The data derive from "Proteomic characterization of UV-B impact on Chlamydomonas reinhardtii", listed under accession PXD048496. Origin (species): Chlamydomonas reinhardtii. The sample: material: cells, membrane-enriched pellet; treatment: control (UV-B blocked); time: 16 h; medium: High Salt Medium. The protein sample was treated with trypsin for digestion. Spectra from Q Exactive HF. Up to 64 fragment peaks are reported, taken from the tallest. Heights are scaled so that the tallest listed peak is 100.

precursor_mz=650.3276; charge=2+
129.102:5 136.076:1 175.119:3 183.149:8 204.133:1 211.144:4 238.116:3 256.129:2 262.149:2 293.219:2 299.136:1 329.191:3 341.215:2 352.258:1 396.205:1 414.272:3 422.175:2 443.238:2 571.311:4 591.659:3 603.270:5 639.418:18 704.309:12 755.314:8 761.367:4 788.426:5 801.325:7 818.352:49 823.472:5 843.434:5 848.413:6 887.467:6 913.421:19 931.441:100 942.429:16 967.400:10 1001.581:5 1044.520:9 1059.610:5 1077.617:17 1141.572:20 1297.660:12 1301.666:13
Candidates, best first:
* ASPILNTC(cam)NPGR: almost certain, 99%
Modified residues: carbamidomethylation on C8
Formula: C53H90N18O18S
Calculated mass: 1298.6401 Da
Share of listed intensity explained: 60%
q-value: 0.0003
Source protein: Transmembrane 9 superfamily member (CHLRE_10g439850v5, A8IIL1)
Location: 215-226
Taxon: Chlamydomonas reinhardtii
Neutral mass: 1298.641 Da
Residues the ladder does not order: A1-S2, P10-G11
Labelled peaks: y1 (175.119) | internal-PI-CO (183.149) | internal-PI (211.144) | b3-H2O (238.116) | b3 (256.129) | y3 (329.191) | internal-ILN (341.215) | y4 (443.238) | y5 (603.270) | y6 (704.309) | y7-NH3 (801.325) | y7 (818.352) | y8-H2O (913.421) | y8 (931.441) | y9 (1044.520) | y10 (1141.572)